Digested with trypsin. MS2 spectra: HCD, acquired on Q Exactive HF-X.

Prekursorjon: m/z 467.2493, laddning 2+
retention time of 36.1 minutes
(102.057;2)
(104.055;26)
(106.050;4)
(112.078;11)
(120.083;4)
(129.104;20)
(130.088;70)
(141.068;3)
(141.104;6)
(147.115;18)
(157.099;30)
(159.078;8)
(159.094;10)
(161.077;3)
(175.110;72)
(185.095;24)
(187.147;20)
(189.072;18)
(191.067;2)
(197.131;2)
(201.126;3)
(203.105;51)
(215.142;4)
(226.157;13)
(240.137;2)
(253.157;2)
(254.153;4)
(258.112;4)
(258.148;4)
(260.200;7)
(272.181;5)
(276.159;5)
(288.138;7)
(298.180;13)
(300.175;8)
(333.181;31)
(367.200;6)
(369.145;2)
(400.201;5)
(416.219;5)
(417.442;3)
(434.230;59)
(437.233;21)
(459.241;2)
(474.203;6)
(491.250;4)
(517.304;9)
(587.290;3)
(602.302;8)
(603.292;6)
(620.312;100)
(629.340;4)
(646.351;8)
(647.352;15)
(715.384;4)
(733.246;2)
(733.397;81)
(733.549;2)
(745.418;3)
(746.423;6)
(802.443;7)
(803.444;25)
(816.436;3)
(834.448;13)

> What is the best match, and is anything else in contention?
1. MGVEGAELK	0.90

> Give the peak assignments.
ion	m/z
y1-NH3	130.088
imm M	104.055
y1-H2O	129.104
y1	147.115
b2	189.072
y5	517.304
y6	646.351
b3	288.138
y8	802.443
y2	260.200
b5	474.203
a2	161.077
y7	745.418
imm E	102.057

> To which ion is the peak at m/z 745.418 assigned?
The peak at m/z 745.418 is the ion y7, which here means the last 7 residues (VEGAELK), charge 1+.

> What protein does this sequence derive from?
lipoate--protein ligase (CKN69_08190, A0A2R7ZZB9, Carnobacterium divergens), residues 113 to 121 (shared; other genes: 2).

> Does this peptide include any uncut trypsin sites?
None.